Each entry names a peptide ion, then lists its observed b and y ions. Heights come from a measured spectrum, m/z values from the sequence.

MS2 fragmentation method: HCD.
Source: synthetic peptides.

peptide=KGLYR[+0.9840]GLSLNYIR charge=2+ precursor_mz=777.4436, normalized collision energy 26
(935.53 100) (y8)
(765.43 22) (y6)
(462.27 16) (b4)
(175.12 13) (y1)
(1092.62 12) (y9)
(299.21 10) (b3)
(1255.68 9) (y10)
(1425.78 8) (y12)
(878.51 7) (y7)
(565.31 6) (y4)
(678.39 5) (y5)
(713.40 5) (y12++)
(451.27 4) (y3)
(789.46 4) (b7)
(1379.77 4) (b12)
(288.20 3) (y2)
(619.36 3) (b5)
(676.38 3) (b6)
(186.12 2) (b2)
(628.34 2) (y10++)
(633.85 2) (b11++)
(989.58 2) (b9)
(1103.62 2) (b10)
(1266.68 2) (b11)

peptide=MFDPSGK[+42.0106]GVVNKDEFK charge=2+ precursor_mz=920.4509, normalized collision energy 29
(723.88 100) (y13++)
(1035.55 25) (y9)
(781.40 18) (y14++)
(1446.76 16) (y13)
(294.18 11) (y2)
(394.14 11) (b3)
(879.46 10) (y7)
(1262.67 10) (y11)
(147.11 9) (y1)
(780.39 9) (y6)
(538.25 4) (y4)
(631.84 4) (y11++)
(675.36 4) (y12++)
(805.35 4) (b7)
(279.12 3) (b2)
(423.22 3) (y3)
(666.35 3) (y5)
(1349.71 3) (y12)

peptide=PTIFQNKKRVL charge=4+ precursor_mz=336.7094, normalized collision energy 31
(516.82 100) (y8++)
(515.37 72) (y4)
(199.11 70) (b2)
(387.27 36) (y3)
(312.19 33) (b3)
(379.26 33) (y6++)
(757.50 30) (y6)
(643.46 20) (y5)
(443.29 17) (y7++)
(132.10 16) (y1)
(322.23 16) (y5++)
(573.36 9) (y9++)
(231.17 4) (y2)
(885.56 4) (y7)

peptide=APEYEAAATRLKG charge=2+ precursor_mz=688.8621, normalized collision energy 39
(787.48 100) (y8)
(1079.58 76) (y10)
(916.52 70) (y9)
(716.44 56) (y7)
(169.10 55) (b2)
(298.14 47) (b3)
(1208.63 45) (y11)
(645.40 36) (y6)
(574.37 15) (y5)
(204.13 8) (y2)
(473.32 8) (y4)
(590.25 8) (b5)
(461.20 7) (b4)
(653.34 7) (y12++)
(317.22 4) (y3)
(540.30 3) (y10++)
(661.28 3) (b6)
(1305.68 3) (y12)
(394.24 2) (y8++)

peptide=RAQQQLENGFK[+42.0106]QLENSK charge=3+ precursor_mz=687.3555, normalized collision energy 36
(612.32 100) (b5)
(854.45 67) (b7)
(590.31 66) (y5)
(888.48 62) (y7)
(1172.58 60) (b10)
(484.26 58) (b4)
(348.19 54) (y3)
(725.41 51) (b6)
(234.14 48) (y2)
(718.37 48) (y6)
(477.23 44) (y4)
(356.20 39) (b3)
(147.11 36) (y1)
(1025.51 34) (b9)
(513.26 27) (b9++)
(968.49 27) (b8)
(242.63 23) (b4++)
(306.66 21) (b5++)
(1206.61 18) (y10)
(1092.57 12) (y9)
(228.15 11) (b2)
(1035.55 7) (y8)